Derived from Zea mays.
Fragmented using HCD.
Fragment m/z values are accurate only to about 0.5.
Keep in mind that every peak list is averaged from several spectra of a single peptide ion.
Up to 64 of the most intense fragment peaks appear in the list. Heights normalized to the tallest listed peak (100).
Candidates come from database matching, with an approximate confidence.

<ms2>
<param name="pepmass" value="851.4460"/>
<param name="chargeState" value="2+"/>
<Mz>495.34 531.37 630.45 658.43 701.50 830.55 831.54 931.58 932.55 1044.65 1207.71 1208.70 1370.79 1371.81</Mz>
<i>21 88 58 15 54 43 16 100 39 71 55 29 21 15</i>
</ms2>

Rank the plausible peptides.
1. ALFYYLTEAVGGGAAAK: confident

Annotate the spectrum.
931.58 → y11+
531.37 → y7+
1044.65 → y12+
630.45 → y8+
1207.71 → y13+
701.50 → y9+
830.55 → y10+
932.55 → y11+ isotope
1208.70 → y13+ isotope
1370.79 → y14+
495.34 → b4+
831.54 → y10+ isotope
658.43 → b5+
1371.81 → y14+ isotope

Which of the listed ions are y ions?
y7, y8, y9, y10, y11, y12, y13 and y14.